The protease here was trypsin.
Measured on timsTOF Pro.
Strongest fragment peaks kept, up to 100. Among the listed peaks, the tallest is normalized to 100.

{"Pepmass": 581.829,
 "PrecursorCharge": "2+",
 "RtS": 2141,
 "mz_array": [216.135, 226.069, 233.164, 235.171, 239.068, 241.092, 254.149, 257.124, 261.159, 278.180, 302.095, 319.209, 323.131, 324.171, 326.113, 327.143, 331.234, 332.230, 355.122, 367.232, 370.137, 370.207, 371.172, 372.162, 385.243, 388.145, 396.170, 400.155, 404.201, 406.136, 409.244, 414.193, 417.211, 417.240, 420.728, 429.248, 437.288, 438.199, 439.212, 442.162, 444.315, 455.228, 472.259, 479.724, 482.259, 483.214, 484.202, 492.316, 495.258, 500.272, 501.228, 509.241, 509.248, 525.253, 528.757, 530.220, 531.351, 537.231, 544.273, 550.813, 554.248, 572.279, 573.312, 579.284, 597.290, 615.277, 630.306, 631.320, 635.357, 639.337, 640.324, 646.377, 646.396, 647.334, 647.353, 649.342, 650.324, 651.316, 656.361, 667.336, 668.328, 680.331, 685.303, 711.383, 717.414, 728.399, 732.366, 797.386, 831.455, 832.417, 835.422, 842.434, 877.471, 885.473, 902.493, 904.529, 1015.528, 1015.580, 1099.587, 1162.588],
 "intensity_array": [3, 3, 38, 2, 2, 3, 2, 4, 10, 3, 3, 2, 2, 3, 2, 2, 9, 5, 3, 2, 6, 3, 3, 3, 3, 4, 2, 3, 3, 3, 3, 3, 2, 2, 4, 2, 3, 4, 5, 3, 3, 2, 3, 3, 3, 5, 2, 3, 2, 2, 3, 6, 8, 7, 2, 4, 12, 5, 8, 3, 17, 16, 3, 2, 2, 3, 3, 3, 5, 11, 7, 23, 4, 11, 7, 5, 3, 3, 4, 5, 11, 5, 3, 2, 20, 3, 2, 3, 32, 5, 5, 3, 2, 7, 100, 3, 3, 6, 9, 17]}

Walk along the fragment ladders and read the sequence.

The precursor sits at m/z 581.829 with charge 2+, so the neutral mass is 1161.643 Da.

The y series is read from the C-terminus and starts from water plus a proton (19.018):
y 331.234: +312.216 = perhaps R + R
y 444.315: +113.081 = L/I
y 531.351: +87.036 = S
y 646.377: +115.026 = D
y 717.414: +71.037 = A
y 831.455: +114.041 = N
y 902.493: +71.038 = A
y 1015.580: +113.087 = L/I
Final y -> MH+: 147.07 = F

b ions in order from the N-terminus, measured from a proton (1.007):
b2 261.159: +260.152 = maybe F + L/I; order not shown
b 832.417: +571.258 = unidentified residues
Going from the last b ion to the whole peptide (MH+ minus water): 312.22 = unidentified residues

These singly charged ions give only part of the sequence: FLANADSL[312.216]. L stands for leucine or isoleucine, which have the same mass.

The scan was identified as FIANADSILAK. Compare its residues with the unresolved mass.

Gap 312.216 -> LAK (312.216)
Whole peptide: calculated 1161.639 Da, measured 1161.643.

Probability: 99%
Peaks accounted for:
233.16 → a2
257.12 → ANA internal
261.16 → b2
331.23 → y3
370.21 → IANA internal
385.24 → SILA internal
388.15 → NADS internal
444.32 → y4
531.35 → y5
573.31 → precursor-NH3++
615.28 → b6-NH3
646.38 → y6
717.41 → y7
831.46 → y8
832.42 → b8
885.47 → y9-NH3
902.49 → y9
1015.58 → y10